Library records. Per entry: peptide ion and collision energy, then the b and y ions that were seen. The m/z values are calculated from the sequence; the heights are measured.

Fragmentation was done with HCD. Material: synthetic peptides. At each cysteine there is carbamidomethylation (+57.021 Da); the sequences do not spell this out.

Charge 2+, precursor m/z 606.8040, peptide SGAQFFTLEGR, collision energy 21
[145.06,579] <b2>
[175.12,250] <y1>
[216.10,2358] <b3>
[232.14,2360] <y2>
[344.16,4668] <b4>
[361.18,2289] <y3>
[474.27,2209] <y4>
[491.22,3948] <b5>
[499.26,3149] <y8++>
[534.78,1766] <y9++>
[563.29,428] <y10++>
[575.31,5640] <y5>
[638.29,1969] <b6>
[722.38,10000] <y6>
[739.34,875] <b7>
[852.43,673] <b8>
[869.45,9937] <y7>
[981.47,1248] <b9>
[997.51,1371] <y8>
[1038.49,88] <b10>
[1068.55,191] <y9>

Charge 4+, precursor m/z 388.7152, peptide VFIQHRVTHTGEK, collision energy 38
[147.11,10000] <y1>
[191.10,770] <y5+++>
[247.14,1638] <b2>
[276.16,2130] <y2>
[333.18,7427] <y3>
[386.20,1700] <y7++>
[434.22,8628] <y4>
[532.78,5259] <y9++>
[571.28,1699] <y5>
[596.81,4932] <y10++>
[653.35,2043] <y11++>
[672.33,1235] <y6>
[771.40,946] <y7>

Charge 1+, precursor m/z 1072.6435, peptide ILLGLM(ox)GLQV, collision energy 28
[227.18,753] <b2>
[246.14,1605] <y2>
[340.26,190] <b3>
[359.23,352] <y3>
[397.28,3511] <b4>
[416.25,289] <y4>
[510.36,2021] <b5>
[563.29,4536] <y5>
[657.40,4224] <b6>
[676.37,1768] <y6>
[714.42,10000] <b7>
[733.39,2563] <y7>
[827.51,6699] <b8>
[846.48,4524] <y8>
[955.56,5044] <b9>
[959.56,557] <y9>

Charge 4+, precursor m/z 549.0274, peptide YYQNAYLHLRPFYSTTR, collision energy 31
[175.12,1251] <y1>
[276.17,153] <y2>
[327.13,1453] <b2>
[377.21,125] <y3>
[426.56,1844] <y10+++>
[436.22,327] <y7++>
[455.19,179] <b3>
[464.25,1389] <y4>
[464.26,1389] <y11+++>
[514.27,1868] <y8++>
[518.61,661] <y12+++>
[542.29,769] <y13+++>
[570.81,4614] <y9++>
[580.31,1588] <y14+++>
[622.99,1008] <y15+++>
[627.31,621] <y5>
[639.34,10000] <y10++>
[677.35,1371] <y16+++>
[695.88,6553] <y11++>
[777.41,5439] <y12++>
[812.93,5469] <y13++>
[869.95,9331] <y14++>
[871.43,3203] <y7>
[933.98,781] <y15++>

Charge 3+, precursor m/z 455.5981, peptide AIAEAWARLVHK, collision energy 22
[147.11,81] <y1>
[185.13,1179] <b2>
[256.17,136] <b3>
[284.17,77] <y2>
[383.24,16] <y3>
[385.21,37] <b4>
[455.27,734] <y7++>
[490.79,358] <y8++>
[555.31,801] <y9++>
[590.83,10000] <y10++>
[647.37,245] <y11++>

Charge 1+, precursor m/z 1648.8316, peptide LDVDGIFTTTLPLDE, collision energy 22
[473.22,1257] <y4>
[788.40,676] <y7>
[861.44,651] <b8>
[889.45,718] <y8>
[962.48,1015] <b9>
[1036.52,847] <y9>
[1063.53,2166] <b10>
[1176.61,10000] <b11>
[1386.75,834] <b13>
[1501.78,706] <b14>

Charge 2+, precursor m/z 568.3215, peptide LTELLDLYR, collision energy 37
[175.12,3896] <y1>
[215.14,4539] <b2>
[338.18,1603] <y2>
[340.19,77] <y5++>
[344.18,2494] <b3>
[396.73,23] <y6++>
[451.27,10000] <y3>
[457.27,407] <b4>
[461.26,91] <y7++>
[566.29,6606] <y4>
[570.35,36] <b5>
[679.38,7363] <y5>
[685.38,60] <b6>
[792.46,6587] <y6>
[921.50,7334] <y7>
[961.52,28] <b8>
[1022.55,3450] <y8>

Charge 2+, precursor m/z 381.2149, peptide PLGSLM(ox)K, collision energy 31
[147.11,3159] <y1>
[211.14,2578] <b2>
[268.17,880] <b3>
[294.15,3442] <y2>
[355.20,809] <b4>
[468.28,1160] <b5>
[551.29,10000] <y5>
[664.37,8916] <y6>